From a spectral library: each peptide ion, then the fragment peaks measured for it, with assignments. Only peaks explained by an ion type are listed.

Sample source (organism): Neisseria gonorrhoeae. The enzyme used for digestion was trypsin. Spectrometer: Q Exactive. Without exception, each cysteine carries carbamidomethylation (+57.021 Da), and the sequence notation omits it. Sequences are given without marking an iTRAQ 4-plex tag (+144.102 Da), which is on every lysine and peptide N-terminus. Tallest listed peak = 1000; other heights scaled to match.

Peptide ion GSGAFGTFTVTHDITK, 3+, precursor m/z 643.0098
    110.072=475 (imm. H)
    120.081=686 (imm. F)
    145.109=312 (intact tag)
    202.131=464 (b1)
    239.114=154 (TH internal)
    253.093=219 (HD internal)
    291.215=1000 (y1)
    346.185=212 (b3)
    354.141=208 (THD internal)
    374.253=590 (y2-H2O)
    389.226=221 (a4)
    392.263=780 (y2)
    417.221=783 (b4)
    487.338=134 (y3-H2O)
    505.347=747 (y3)
    536.299=212 (a5)
    564.291=501 (b5)
    620.375=811 (y4)
    694.363=153 (a7)
    704.347=730 (b7-H2O)
    722.358=540 (b7)
    757.431=801 (y5)
    851.415=161 (b8-H2O)
    858.480=626 (y6)
    869.430=291 (b8)
    952.467=642 (b9-H2O)
    970.476=142 (b9)
Certainty: 0.99

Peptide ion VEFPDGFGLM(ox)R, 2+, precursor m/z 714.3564
    120.081=196 (imm. F)
    145.109=482 (intact tag)
    175.119=328 (y1)
    216.183=166 (a1)
    244.177=173 (b1)
    345.226=64 (a2)
    373.220=303 (b2)
    492.295=170 (a3)
    520.289=330 (b3)
    632.350=947 (y6-CH4SO)
    696.344=139 (y6)
    732.367=94 (b5)
    747.379=82 (y7-CH4SO)
    844.431=1000 (y8-CH4SO)
    908.434=176 (y8)
    991.497=512 (y9-CH4SO)
    1055.495=35 (y9)
    1120.542=512 (y10-CH4SO)
Certainty: 0.99